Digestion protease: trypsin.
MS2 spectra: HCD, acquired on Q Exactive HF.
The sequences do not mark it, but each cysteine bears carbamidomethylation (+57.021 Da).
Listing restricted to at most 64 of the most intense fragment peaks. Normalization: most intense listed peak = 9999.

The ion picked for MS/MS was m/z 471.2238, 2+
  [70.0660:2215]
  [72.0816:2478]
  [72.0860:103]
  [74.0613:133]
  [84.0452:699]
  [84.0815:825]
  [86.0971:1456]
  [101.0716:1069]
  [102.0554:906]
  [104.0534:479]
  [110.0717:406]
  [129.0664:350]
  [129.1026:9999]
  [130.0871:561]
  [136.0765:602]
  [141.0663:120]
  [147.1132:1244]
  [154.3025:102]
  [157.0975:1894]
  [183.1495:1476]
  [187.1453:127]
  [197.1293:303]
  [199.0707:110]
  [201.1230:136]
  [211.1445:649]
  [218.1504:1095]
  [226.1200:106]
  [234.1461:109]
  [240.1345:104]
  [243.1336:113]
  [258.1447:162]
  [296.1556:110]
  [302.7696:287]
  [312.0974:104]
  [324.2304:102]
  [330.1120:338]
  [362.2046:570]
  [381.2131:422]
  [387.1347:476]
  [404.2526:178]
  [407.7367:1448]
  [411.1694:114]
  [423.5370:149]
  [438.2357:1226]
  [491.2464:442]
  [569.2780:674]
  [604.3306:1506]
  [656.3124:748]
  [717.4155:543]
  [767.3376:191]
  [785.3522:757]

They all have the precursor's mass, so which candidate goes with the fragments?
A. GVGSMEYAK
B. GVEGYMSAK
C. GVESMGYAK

C, which is GVESMGYAK.

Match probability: 99%
Peak assignments: 129.1026 is a2; 72.0816 is V immonium; 157.0975 is b2; 147.1132 is y1; 438.2357 is y4; 218.1504 is y2; 102.0554 is E immonium; 84.0815 is K-NH3 immonium; 785.3522 is y7; 656.3124 is y6; 84.0452 is E-H2O immonium; 569.2780 is y5; 136.0765 is Y immonium; 130.0871 is y1-NH3; 104.0534 is M immonium; 381.2131 is y3; 767.3376 is y7-H2O; 258.1447 is a3; 201.1230 is y2-NH3